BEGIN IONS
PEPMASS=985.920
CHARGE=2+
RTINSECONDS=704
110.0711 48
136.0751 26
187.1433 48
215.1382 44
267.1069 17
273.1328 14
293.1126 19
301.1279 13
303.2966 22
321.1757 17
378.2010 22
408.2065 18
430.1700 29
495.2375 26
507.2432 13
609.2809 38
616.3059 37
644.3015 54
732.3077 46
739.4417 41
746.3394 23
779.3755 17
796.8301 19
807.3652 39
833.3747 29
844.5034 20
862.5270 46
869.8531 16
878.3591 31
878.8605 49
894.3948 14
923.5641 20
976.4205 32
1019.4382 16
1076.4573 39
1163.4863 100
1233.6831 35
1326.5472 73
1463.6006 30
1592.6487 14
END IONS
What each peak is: y3 = 321.1757 | y4 = 408.2065 | y5 = 495.2375 | y6 = 609.2809 | y7 = 746.3394 | y8 = 833.3747 | y10 = 1019.4382 | y11 = 1076.4573 | y12 = 1163.4863 | y13 = 1326.5472 | y14 = 1463.6006 | y14^2 = 732.3077 | y15 = 1592.6487 | y15^2 = 796.8301 | y16^2 = 878.3591 | b2 = 215.1382 | b3 = 378.2010 | b4 = 507.2432 | b5 = 644.3015 | b6 = 807.3652 | b7 = 894.3948 | y16-NH3^2 = 869.8531 | a2 = 187.1433 | a5 = 616.3059 | precursor-H2O^2 = 976.4205 | int(EH) = 267.1069 | int(HY-CO) = 273.1328 | int(YE) = 293.1126 | int(HY) = 301.1279 | int(YEH) = 430.1700 | imm. H = 110.0711 | imm. Y = 136.0751 | y16^2 13C = 878.8605
Sequence: TLYEHYSGGESHNSSSSK as its M+1 isotope
Estimated confidence: fairly confident, 90%
PTMs: none; Calculated mass: 1968.8450 Da; Intensity explained: 84%; From protein: Dual specificity protein kinase TTK (TTK, P33981); Precursor neutral mass: 1969.825 Da (M+1 peak); Order not fixed by the main ion series: T1-L2, G9-E10, S16-K18

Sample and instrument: Organism(s): Homo sapiens. Experimental condition: strain: HEK293; material: cells; extract: total proteome; method: SILAC labelling; fraction: 11. Digested with trypsin. MS/MS fragmentation: HCD.